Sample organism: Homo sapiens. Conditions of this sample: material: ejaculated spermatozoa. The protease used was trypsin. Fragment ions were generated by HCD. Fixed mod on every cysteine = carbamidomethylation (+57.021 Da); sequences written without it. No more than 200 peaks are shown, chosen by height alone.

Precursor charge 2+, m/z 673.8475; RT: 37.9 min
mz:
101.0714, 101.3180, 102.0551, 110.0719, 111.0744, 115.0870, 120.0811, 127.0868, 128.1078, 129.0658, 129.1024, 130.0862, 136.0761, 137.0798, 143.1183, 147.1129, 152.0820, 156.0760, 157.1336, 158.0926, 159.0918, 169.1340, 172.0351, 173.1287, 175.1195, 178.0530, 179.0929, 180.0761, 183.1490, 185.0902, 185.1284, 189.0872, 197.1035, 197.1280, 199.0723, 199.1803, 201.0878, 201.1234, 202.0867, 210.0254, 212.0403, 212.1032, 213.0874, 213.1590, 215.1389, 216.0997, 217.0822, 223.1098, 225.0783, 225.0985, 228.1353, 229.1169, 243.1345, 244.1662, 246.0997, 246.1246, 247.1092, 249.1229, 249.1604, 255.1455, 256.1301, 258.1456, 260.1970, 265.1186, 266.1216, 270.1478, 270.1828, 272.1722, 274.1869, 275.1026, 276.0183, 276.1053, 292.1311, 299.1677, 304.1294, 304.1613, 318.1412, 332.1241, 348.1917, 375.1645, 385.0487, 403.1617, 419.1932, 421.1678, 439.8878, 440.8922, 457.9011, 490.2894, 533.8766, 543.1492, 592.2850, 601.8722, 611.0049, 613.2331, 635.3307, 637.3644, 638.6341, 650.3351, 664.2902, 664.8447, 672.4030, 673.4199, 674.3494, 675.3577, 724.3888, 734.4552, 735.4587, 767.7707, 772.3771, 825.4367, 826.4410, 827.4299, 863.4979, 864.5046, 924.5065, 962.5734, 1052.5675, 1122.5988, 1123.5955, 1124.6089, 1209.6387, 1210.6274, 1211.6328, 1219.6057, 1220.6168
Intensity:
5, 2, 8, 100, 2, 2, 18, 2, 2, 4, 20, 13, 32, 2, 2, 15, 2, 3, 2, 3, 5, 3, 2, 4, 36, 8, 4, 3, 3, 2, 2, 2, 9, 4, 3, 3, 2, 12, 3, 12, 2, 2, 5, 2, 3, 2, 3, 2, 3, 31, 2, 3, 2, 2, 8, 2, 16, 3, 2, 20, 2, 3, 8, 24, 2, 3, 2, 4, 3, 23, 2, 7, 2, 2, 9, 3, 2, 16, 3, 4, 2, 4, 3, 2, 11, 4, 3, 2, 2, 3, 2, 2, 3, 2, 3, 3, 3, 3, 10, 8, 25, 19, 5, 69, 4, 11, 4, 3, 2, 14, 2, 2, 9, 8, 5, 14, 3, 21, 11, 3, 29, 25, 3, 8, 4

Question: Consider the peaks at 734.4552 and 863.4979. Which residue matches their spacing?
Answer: Spacing 129.0427 -> glutamate (E), residue mass 129.0426.

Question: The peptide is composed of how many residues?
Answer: It has 11 residues.

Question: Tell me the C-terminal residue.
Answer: R = arginine.

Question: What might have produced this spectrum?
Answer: HSCVESLFLVR
Conf.: 99%

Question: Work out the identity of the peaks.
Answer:
imm(H)	110.0719
y1	175.1195
b2	225.0985
y10	1209.6387
y9	1122.5988
imm(F)	120.0811
y8	962.5734
y6	734.4552
y9 13C	1123.5955
y7	863.4979
a2	197.1035
precursor-18^2	664.8447
imm(E)	102.0551
y7 13C	864.5046
y6 13C	735.4587
y2	274.1869
y1-17	158.0926
int. SLF	348.1917
imm(H) 13C	111.0744
b5	613.2331
Another precursor seems to contribute: EYGAVTSFTELK, 2+, precursor 672.84. Ions: y1 147.1129, y2 260.1970, y4 490.2894, y6 724.3888, y7 825.4367, y8 924.5065, y10 1052.5675